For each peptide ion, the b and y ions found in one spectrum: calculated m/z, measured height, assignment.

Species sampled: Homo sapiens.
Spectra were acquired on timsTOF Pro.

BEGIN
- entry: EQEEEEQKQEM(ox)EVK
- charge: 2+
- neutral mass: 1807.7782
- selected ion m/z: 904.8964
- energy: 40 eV
[1434.569, 80] (b11)
[1035.514, 68] (y8)
[774.279, 43] (b6)
[645.236, 58] (b5)
[246.181, 100] (y2)
END

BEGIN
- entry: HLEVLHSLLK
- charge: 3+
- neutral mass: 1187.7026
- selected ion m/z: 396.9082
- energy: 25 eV
[938.567, 16] (y8)
[816.436, 21] (b7)
[809.524, 23] (y7)
[710.456, 4] (y6)
[597.372, 40] (y5)
[592.345, 80] (b5)
[479.261, 100] (b4)
[465.264, 38] (b8++)
[460.313, 31] (y4)
[408.722, 84] (b7++)
[405.266, 23] (y7++)
[380.193, 54] (b3)
[365.206, 32] (b6++)
[260.197, 52] (y2)
[251.150, 48] (b2)
END

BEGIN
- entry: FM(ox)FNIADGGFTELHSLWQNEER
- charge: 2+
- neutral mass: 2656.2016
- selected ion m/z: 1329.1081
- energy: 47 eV
[1459.656, 49] (b13)
[1311.644, 83] (y10)
[1061.501, 43] (y8)
[861.385, 15] (y6)
[855.371, 46] (b7)
[675.306, 97] (y5)
[669.307, 82] (b5)
[433.204, 49] (y3)
[295.111, 100] (b2)
END

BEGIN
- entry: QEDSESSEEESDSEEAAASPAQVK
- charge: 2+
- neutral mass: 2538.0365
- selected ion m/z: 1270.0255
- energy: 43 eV
[1187.590, 19] (y12)
[971.516, 59] (y10)
[771.436, 64] (y8)
[700.399, 76] (y7)
[629.362, 77] (y6)
[589.210, 84] (b5)
[542.330, 100] (y5)
[445.277, 63] (y4)
END

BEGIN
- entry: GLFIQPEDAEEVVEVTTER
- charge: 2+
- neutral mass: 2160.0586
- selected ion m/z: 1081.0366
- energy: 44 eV
[1602.749, 15] (y14)
[1427.705, 12] (b13)
[1229.568, 13] (b11)
[1190.590, 10] (y10)
[1061.547, 9] (y9)
[971.483, 16] (b9)
[900.446, 34] (b8)
[833.436, 41] (y7)
[734.368, 18] (y6)
[656.377, 22] (b6)
[605.325, 19] (y5)
[559.324, 100] (b5)
[506.257, 24] (y4)
[431.265, 39] (b4)
[405.209, 20] (y3)
[318.181, 46] (b3)
END

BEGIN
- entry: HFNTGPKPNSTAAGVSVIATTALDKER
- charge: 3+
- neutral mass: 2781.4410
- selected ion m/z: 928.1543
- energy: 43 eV
[1459.812, 10] (y14)
[1323.644, 25] (b13)
[1323.198, 23] (y26++)
[1304.672, 85] (b26++)
[1303.722, 27] (y12)
[1249.664, 65] (y25++)
[1216.690, 78] (y11)
[1117.621, 40] (y10)
[1062.048, 70] (b22++)
[1004.537, 65] (y9)
[933.500, 12] (y8)
[925.481, 62] (b19++)
[889.963, 70] (b18++)
[879.447, 78] (b8)
[833.421, 47] (b17++)
[832.452, 39] (y7)
[783.887, 45] (b16++)
[782.394, 44] (b7)
[740.371, 64] (b15++)
[731.405, 23] (y6)
[730.409, 65] (y14++)
[690.836, 92] (b14++)
[662.326, 52] (b13++)
[660.367, 38] (y5)
[654.299, 43] (b6)
[652.364, 57] (y12++)
[626.807, 59] (b12++)
[559.314, 79] (y10++)
[547.283, 74] (y4)
[540.765, 100] (b10++)
[502.772, 72] (y9++)
[500.225, 76] (b4)
[432.257, 52] (y3)
[399.178, 42] (b3)
[285.135, 61] (b2)
END

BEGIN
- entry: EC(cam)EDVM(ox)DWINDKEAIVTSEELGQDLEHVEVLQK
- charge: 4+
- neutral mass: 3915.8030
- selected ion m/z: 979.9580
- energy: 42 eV
[1507.812, 15] (y13)
[1418.732, 13] (y25++)
[1394.727, 18] (y12)
[1362.190, 43] (y24++)
[1337.706, 17] (y11)
[1209.647, 39] (y10)
[1205.507, 25] (b20++)
[1194.444, 7] (b9)
[1183.608, 29] (y21++)
[1119.087, 30] (y20++)
[1083.568, 29] (y19++)
[1081.360, 23] (b8)
[1027.026, 65] (y18++)
[981.536, 53] (y8)
[977.492, 100] (y17++)
[932.890, 42] (b15++)
[926.968, 46] (y16++)
[895.281, 43] (b7)
[883.452, 37] (y15++)
[876.348, 37] (b14++)
[852.494, 7] (y7)
[840.829, 39] (b13++)
[818.931, 37] (y14++)
[780.254, 7] (b6)
[754.409, 30] (y13++)
[715.435, 45] (y6)
[697.867, 61] (y12++)
[669.357, 45] (y11++)
[633.218, 17] (b5)
[616.366, 8] (y5)
[605.327, 49] (y10++)
[547.814, 51] (y9++)
[534.150, 33] (b4)
[491.272, 58] (y8++)
[487.324, 15] (y4)
[426.751, 55] (y7++)
[419.123, 31] (b3)
[388.255, 20] (y3)
[290.081, 37] (b2)
[275.171, 39] (y2)
END

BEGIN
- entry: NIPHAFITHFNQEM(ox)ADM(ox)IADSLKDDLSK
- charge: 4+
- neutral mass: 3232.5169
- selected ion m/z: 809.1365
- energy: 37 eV
[1204.642, 24] (y11)
[1101.998, 22] (y19++)
[1091.558, 43] (y10)
[1071.990, 68] (b18++)
[1028.464, 37] (y18++)
[1020.521, 22] (y9)
[941.931, 50] (b16++)
[905.494, 32] (y8)
[894.483, 9] (b8)
[884.417, 37] (b15++)
[818.462, 36] (y7)
[733.856, 82] (y13++)
[710.860, 58] (b12++)
[705.378, 25] (y6)
[680.352, 100] (b6)
[646.830, 61] (b11++)
[602.825, 56] (y11++)
[577.283, 37] (y5)
[546.283, 57] (y10++)
[533.283, 40] (b5)
[516.275, 74] (b9++)
[510.764, 43] (y9++)
[462.256, 61] (y4)
[462.246, 62] (b4)
[347.229, 55] (y3)
[234.145, 96] (y2)
[228.134, 33] (b2)
END

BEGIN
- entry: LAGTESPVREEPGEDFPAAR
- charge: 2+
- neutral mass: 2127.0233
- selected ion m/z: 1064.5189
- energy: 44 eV
[1567.724, 76] (b15)
[1088.501, 17] (y10)
[959.458, 68] (y9)
[676.341, 85] (y6)
[561.314, 100] (y5)
END

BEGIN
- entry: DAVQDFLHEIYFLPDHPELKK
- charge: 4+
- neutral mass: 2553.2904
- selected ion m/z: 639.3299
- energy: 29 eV
[963.526, 11] (y8)
[926.437, 36] (b8)
[866.473, 24] (y7)
[814.938, 43] (y13++)
[789.378, 55] (b7)
[751.446, 35] (y6)
[750.417, 20] (y12++)
[693.874, 26] (y11++)
[614.387, 34] (y5)
[612.343, 18] (y10++)
[538.809, 100] (y9++)
[529.225, 22] (b5)
[528.243, 28] (b9++)
[482.267, 23] (y8++)
[388.292, 26] (y3)
[376.227, 26] (y6++)
[286.140, 24] (b3)
[275.208, 31] (y2)
END

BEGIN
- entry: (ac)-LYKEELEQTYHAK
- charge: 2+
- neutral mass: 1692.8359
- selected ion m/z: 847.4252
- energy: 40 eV
[1375.685, 29] (y11)
[1339.642, 22] (b10)
[1247.590, 28] (y10)
[1176.578, 62] (b9)
[1118.548, 37] (y9)
[989.505, 73] (y8)
[876.421, 26] (y7)
[818.429, 58] (b6)
[747.378, 36] (y6)
[705.345, 100] (b5)
[619.320, 46] (y5)
[576.303, 97] (b4)
[518.272, 52] (y4)
[447.260, 47] (b3)
[355.209, 43] (y3)
[319.165, 76] (b2)
[218.150, 89] (y2)
END